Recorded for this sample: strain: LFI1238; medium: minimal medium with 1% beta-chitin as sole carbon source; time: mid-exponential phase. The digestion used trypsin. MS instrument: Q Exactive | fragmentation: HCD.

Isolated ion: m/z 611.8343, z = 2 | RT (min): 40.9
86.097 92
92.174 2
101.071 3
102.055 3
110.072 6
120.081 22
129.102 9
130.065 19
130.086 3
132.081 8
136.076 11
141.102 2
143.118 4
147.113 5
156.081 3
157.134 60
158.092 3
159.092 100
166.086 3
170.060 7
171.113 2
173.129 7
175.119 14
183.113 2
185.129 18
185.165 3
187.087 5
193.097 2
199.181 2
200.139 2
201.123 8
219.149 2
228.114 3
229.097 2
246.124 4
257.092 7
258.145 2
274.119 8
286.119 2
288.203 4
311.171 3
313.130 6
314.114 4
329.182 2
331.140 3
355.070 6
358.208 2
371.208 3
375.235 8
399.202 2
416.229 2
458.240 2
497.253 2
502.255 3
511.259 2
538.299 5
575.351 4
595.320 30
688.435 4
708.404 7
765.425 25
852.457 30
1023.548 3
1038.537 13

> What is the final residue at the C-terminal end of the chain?
It is arginine (R).

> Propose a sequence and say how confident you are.
AIWSGIGYSLR (high)

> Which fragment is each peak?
[(175.119, "y1"), (288.203, "y2"), (375.235, "y3"), (538.299, "y4"), (595.320, "y5"), (708.404, "y6"), (765.425, "y7"), (852.457, "y8"), (1038.537, "y9"), (185.129, "b2"), (371.208, "b3"), (458.240, "b4"), (158.092, "y1-NH3"), (358.208, "y3-NH3"), (511.259, "y9-NH3++"), (497.253, "b5-H2O"), (157.134, "a2"), (143.118, "internal GI-CO"), (171.113, "internal GI"), (173.129, "internal SL-CO"), (183.113, "internal SL-H2O"), (201.123, "internal SL"), (246.124, "internal WS-CO"), (258.145, "internal SGI"), (274.119, "internal WS"), (313.130, "internal WSG-H2O"), (331.140, "internal WSG"), (86.097, "imm. L/I"), (136.076, "imm. Y"), (159.092, "imm. W")]

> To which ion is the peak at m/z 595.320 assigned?
The ion at m/z 595.320 is y5, corresponding to the last 5 residues (GYSLR), charge 1+.

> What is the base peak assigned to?
m/z: 159.092 | Ion: imm. W | Description: the immonium ion of tryptophan

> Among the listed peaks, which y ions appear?
y1, y2, y3, y4, y5, y6, y7, y8 and y9.

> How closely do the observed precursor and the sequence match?
With a calculated m/z of 611.8326, the error comes to +2.8 ppm.